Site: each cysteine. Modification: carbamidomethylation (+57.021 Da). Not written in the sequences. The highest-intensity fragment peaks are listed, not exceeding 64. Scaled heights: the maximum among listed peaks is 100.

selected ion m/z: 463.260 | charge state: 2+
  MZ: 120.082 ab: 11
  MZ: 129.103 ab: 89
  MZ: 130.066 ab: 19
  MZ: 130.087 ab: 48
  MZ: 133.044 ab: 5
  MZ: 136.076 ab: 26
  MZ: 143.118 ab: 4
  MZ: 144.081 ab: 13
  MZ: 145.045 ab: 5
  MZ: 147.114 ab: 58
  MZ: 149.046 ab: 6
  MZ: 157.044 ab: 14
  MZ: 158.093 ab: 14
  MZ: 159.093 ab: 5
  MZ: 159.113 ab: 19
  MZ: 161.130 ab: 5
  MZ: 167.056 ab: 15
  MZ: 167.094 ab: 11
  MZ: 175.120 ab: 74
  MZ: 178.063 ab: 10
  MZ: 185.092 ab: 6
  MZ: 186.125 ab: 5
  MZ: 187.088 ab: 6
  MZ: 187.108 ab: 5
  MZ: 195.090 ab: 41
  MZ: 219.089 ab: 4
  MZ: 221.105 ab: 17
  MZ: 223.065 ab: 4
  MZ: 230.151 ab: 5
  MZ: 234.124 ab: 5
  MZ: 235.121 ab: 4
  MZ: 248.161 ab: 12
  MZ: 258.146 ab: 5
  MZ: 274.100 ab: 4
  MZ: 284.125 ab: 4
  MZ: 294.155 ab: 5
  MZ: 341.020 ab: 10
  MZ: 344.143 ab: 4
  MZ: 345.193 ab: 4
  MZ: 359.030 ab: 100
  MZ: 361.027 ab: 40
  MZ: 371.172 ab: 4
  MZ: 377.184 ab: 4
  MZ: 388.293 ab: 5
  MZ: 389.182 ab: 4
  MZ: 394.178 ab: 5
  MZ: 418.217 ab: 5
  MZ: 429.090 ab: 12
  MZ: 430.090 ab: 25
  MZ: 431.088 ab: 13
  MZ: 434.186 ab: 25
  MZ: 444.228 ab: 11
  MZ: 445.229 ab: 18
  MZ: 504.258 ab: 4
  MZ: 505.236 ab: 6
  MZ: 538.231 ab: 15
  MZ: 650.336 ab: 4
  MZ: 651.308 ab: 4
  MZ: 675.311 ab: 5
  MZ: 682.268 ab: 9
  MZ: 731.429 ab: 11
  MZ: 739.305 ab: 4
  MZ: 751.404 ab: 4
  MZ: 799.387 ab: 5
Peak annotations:
* 129.103 = y1-H2O
* 130.087 = y1-NH3
* 147.114 = y1
* 167.094 = a2
* 195.090 = b2
* 294.155 = b3
* 388.293 = y3
* 538.231 = b5
* 651.308 = b6
* 731.429 = y6
Candidate: GHVEDIKK (confidence 95%)
Chemical formula: C40H68N12O13
Explained intensity: 31%
Protein: Glucose-6-phosphate isomerase, cytosolic (PGIC, P34795)
Residues: 19-26
Organism: Arabidopsis thaliana
Neutral mass: 924.505 Da
Residues whose order the peaks leave open: G1-H2, E4-D5

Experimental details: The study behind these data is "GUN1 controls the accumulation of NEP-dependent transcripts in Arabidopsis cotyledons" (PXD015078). Species sampled: Arabidopsis thaliana. Recorded for this sample: strain: Col-0; genotype: wild type; material: seedlings (cotyledons); treatment: none (no lincomycin); time: 6 days after sowing; extract: soluble protein fraction. Proteins were digested with trypsin. Run on Q Exactive.